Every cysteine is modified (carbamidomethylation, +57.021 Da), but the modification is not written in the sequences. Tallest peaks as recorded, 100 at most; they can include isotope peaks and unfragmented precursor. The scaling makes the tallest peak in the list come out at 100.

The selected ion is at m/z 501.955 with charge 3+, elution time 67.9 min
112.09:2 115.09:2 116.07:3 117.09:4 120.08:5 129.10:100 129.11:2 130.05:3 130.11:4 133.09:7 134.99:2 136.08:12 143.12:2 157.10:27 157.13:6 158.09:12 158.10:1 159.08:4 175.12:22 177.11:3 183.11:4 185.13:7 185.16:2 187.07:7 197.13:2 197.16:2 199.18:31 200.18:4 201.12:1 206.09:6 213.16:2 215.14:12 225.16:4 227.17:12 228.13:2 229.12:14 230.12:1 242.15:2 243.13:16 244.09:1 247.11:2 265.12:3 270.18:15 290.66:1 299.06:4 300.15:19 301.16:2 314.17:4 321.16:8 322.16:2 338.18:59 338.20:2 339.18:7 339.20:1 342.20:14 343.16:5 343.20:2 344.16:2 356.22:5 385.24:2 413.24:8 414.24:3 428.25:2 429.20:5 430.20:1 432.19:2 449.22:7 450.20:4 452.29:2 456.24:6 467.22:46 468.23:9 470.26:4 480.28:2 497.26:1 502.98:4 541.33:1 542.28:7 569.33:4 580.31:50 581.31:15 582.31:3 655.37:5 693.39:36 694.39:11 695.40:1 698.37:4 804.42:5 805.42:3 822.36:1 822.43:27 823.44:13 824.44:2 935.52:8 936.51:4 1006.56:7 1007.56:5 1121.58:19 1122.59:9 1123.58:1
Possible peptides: {"GVLLDALELLEYR": "almost certain, 99%"}
PTMs: none
Calculated monoisotopic mass: 1502.8344 Da
Matched intensity: 86%
Bonds covered: 11 of 12
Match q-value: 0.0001
Species: Roseburia intestinalis
Neutral mass: 1502.843 Da
Order taken from the database: G1-V2
Fragment ions:
112.09 → imm. R-NH3
129.10 → a2
130.11 → a2+i
136.08 → imm. Y
157.10 → b2
157.13 → AL-CO internal
158.09 → y1-NH3
158.10 → b2+i
159.08 → DA-CO internal
175.12 → y1
185.13 → AL internal
185.16 → VL-CO internal
187.07 → DA internal
199.18 → LL-CO internal
200.18 → LL-CO internal+i
201.12 → LD-CO internal
213.16 → VL internal
215.14 → LE-CO internal
227.17 → LL internal
229.12 → LD internal
230.12 → LD internal+i
243.13 → LE internal
270.18 → b3
290.66 → y4²⁺
300.15 → LDA internal
301.16 → LDA internal+i
314.17 → ALE internal
321.16 → y2-NH3
322.16 → y2-NH3+i
338.18 → y2
339.18 → y2+i
342.20 → LLD internal
343.20 → LLD internal+i
356.22 → LEL internal
413.24 → LLDA internal
414.24 → LLDA internal+i
429.20 → DALE internal
430.20 → DALE internal+i
449.22 → y3-H2O
450.20 → y3-NH3
467.22 → y3
468.23 → y3+i
480.28 → b5-H2O
541.33 → a6
569.33 → b6
580.31 → y4
581.31 → y4+i
582.31 → y4+2i
693.39 → y5
694.39 → y5+i
695.40 → y5+2i
804.42 → y6-H2O
805.42 → y6-H2O+i
822.43 → y6
823.44 → y6+i
824.44 → y6+2i
935.52 → y7
1006.56 → y8
1007.56 → y8+i
1121.58 → y9
1122.59 → y9+i
1123.58 → y9+2i

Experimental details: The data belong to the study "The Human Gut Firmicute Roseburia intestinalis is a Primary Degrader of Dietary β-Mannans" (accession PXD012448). The analysed material came from Roseburia intestinalis L1-82. Protease for the digest: trypsin. Fragmentation: HCD; instrument: Q Exactive.